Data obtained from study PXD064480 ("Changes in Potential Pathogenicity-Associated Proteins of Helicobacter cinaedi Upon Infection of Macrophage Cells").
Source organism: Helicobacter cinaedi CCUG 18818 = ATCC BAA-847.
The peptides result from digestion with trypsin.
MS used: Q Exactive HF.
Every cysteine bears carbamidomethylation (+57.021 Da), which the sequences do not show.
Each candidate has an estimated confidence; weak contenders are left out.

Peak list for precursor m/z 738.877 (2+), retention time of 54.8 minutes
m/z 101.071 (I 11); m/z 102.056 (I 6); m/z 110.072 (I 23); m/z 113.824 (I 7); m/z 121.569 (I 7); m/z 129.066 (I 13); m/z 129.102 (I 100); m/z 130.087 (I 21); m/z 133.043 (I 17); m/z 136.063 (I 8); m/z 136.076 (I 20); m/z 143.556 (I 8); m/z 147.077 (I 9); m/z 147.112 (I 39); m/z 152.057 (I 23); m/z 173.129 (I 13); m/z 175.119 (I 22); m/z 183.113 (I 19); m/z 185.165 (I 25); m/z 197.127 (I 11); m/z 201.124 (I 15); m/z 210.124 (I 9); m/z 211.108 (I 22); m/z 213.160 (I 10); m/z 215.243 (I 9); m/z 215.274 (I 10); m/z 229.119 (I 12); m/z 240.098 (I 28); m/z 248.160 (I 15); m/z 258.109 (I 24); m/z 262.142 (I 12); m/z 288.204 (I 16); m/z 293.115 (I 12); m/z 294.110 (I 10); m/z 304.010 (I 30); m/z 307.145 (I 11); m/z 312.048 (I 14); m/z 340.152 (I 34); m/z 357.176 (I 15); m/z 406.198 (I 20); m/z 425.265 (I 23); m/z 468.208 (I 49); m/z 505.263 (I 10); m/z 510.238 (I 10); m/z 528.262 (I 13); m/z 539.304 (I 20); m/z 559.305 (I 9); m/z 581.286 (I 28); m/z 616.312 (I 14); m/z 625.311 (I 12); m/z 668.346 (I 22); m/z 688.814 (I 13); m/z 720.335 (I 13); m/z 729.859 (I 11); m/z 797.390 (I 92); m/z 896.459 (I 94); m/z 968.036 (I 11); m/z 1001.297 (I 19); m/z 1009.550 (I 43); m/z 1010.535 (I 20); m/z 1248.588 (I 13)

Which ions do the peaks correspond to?
175.119 y1 +R, 288.204 y2 +L, 425.265 y3 +H, 539.304 y4 +N, 668.346 y5 +E, 797.390 y6 +E, 896.459 y7 +V, 1009.550 y8 +L, 211.108 b2 +[-17.0265]-QV, 340.152 b3 +E, 468.208 b4 +Q, 581.286 b5 +L, 625.311 y10-NH3 2+, 183.113 a2, 185.165 LV-CO internal, 201.124 VE-CO internal, 213.160 LV internal, 229.119 VE internal, 240.098 EQ-H2O internal, 258.109 EQ internal, 357.176 VEQ internal, 101.071 Imm-Q, 102.056 Imm-E, 110.072 Imm-H

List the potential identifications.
{"[-17.0265]-QVEQLVEENHLR": "secure"}

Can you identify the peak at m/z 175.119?
m/z 175.119 is y1: the last residue (R), charge 1+.

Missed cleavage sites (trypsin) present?
No.